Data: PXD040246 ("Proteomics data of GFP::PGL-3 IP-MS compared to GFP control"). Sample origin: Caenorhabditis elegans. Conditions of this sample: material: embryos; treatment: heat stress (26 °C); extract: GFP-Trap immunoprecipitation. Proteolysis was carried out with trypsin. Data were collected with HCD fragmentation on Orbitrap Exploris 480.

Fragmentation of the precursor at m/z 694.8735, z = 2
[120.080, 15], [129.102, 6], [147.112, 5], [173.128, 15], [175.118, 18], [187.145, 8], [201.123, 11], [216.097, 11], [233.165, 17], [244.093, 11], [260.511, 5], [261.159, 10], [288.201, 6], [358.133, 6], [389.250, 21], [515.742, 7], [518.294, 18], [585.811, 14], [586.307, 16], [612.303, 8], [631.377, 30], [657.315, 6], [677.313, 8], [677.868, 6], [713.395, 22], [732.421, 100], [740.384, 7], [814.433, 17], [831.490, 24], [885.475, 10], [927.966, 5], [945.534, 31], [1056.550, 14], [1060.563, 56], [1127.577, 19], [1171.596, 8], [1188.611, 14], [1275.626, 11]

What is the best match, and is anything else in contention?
{"LSQDNVTLETIR": "99%"}

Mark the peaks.
- 732.421: y(6)
- 1060.563: y(9)
- 945.534: y(8)
- 631.377: y(5)
- 831.490: y(7)
- 389.250: y(3)
- 175.118: y(1)
- 518.294: y(4)
- 586.307: y(10)-NH3^2
- 173.128: a(2)
- 1188.611: y(10)
- 585.811: y(10)-H2O^2
- 201.123: b(2)
- 244.093: internal QD
- 216.097: internal SQ
- 1171.596: y(10)-NH3
- 358.133: internal QDN
- 288.201: y(2)
- 657.315: b(6)